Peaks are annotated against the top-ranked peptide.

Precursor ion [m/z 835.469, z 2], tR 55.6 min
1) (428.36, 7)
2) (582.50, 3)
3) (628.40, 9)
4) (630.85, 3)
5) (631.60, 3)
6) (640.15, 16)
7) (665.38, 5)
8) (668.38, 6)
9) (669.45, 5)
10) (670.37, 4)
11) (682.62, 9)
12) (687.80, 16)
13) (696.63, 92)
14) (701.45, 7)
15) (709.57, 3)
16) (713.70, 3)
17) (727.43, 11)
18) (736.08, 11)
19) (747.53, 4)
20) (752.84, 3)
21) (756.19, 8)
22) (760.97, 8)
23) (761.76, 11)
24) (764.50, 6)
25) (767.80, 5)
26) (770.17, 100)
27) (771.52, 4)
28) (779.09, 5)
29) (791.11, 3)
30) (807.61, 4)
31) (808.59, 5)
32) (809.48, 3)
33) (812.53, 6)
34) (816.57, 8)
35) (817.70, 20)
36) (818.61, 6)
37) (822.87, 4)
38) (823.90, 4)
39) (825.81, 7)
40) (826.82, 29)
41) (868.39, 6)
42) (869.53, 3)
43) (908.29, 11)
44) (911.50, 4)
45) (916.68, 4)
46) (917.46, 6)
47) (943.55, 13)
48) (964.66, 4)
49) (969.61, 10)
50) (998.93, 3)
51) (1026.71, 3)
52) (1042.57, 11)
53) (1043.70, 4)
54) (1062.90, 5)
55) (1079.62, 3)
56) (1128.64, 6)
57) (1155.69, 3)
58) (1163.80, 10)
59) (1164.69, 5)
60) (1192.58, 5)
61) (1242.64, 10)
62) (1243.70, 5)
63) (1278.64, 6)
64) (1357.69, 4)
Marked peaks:
701.45	y(6)
943.55	y(8)
1042.57	y(9)
1155.69	y(10)
1242.64	y(11)
1357.69	y(12)
736.08	y(13)^2+
428.36	b(4)
628.40	b(6)
727.43	b(7)
969.61	b(9)
1026.71	b(10)
1163.80	b(11)
1278.64	b(12)
640.15	b(12)^2+
696.63	b(13)^2+
770.17	b(14)^2+
812.53	y(7)-NH3
826.82	precursor-H2O^2+
1043.70	y(9) isotope
1164.69	b(11) isotope
1243.70	y(11) isotope
Possible identities:
#1 AKLDSIVNKGHDIFL [0.99]
Modified residues: none
Monoisotopic mass: 1668.9199 Da
Backbone bonds with an ion: 12 of 14
Measured neutral mass: 1668.923 Da
Order taken from the database: A1-K2, N8-K9

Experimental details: The material is from Magallana gigas. Sample conditions: material: gill mitochondria. Protease used: trypsin. Fragmentation mode: CID. Low-resolution MS/MS; allow 0.5 m/z on fragment masses.